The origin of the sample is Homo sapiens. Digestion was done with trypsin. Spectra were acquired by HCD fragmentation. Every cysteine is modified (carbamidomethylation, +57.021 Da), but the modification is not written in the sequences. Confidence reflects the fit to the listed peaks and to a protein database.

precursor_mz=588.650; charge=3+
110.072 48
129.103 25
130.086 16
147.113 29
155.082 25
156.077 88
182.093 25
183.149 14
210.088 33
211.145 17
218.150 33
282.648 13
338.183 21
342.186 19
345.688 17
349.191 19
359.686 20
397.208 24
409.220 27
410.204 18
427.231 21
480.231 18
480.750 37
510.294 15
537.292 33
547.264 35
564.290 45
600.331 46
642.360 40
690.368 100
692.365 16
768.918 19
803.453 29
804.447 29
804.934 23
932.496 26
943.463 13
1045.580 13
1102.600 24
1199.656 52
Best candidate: (+42.01)-NATVHPGLELPLMMAK
Estimated confidence: good
Runners-up: n/a
Molecular formula: C78H130N20O22S2
Monoisotopic mass: 1762.9110 Da
Bonds covered: 11 of 15
From protein: Phosphoribosyl pyrophosphate synthase-associated protein 1 (PRPSAP1, Q14558)
Protein positions: 221-236
Observed mass: 1762.928 Da
Fragment assignments: 110.07: immonium H; 129.10: y1-H2O; 130.09: y1-NH3; 147.11: y1; 155.08: int PG; 183.15: int LP-CO; 210.09: b2-H2O; 211.15: int LP; 218.15: y2; 338.18: int TVH; 342.19: int PLM; 345.69: y6++; 349.19: y3; 397.21: int PGLE; 409.22: int ATVH; 410.20: b4-H2O; 480.23: y4; 510.29: int PGLEL; 547.26: b5-H2O; 600.33: y11++; 690.37: y6; 768.92: y14++; 803.45: y7; 932.50: y8; 943.46: b9-H2O; 1045.58: y9; 1102.60: y10; 1199.66: y11